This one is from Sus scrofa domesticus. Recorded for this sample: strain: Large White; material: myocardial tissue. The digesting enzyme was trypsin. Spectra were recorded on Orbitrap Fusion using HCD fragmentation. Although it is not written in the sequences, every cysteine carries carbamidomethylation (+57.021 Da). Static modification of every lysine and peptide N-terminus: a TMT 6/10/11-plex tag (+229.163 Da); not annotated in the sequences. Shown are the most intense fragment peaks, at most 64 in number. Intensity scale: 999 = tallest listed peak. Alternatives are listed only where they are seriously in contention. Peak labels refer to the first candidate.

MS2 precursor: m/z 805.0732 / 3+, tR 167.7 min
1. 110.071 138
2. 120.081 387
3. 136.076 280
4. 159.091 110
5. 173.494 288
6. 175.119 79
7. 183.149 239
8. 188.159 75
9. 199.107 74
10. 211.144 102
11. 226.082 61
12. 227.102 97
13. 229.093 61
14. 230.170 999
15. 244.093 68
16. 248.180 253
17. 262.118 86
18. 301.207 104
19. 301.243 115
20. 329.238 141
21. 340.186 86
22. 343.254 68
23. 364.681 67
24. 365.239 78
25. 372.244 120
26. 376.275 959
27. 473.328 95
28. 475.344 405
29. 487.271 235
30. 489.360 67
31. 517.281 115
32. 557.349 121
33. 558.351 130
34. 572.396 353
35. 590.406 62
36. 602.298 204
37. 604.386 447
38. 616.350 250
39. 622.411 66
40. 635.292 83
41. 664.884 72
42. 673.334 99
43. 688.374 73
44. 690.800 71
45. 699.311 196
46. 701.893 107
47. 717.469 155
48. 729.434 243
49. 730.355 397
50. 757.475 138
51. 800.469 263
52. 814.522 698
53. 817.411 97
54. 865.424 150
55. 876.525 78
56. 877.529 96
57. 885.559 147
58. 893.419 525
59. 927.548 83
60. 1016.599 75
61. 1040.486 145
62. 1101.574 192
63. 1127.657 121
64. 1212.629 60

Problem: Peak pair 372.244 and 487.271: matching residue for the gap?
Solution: Taking the difference yields 115.027, in agreement with asparagine (N) with deamidation, residue mass 115.027.

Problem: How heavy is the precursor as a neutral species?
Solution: 2412.198 Da, where the mass equals 3 times (m/z − 1.00728).

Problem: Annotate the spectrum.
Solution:
imm. F 120.08
imm. Y 136.08
internal PI-CO 183.15
internal PI 211.14
internal NE-H2O 226.08
internal NN 229.09
tag ion 230.17
internal NE 244.09
internal FN 262.12
b1 301.21
internal PIE 340.19
b2 372.24
y1 376.28
y2 475.34
b3 487.27
b4 602.30
y3 604.39
b5 673.33
y4 717.47
b6 730.36
y5 814.52
a7 865.42
y6 885.56
b7 893.42
y7 1016.60
b8 1040.49

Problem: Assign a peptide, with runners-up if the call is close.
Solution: AAN[+0.9840]DAGYFNNEMAPIEVK (confidence 0.99)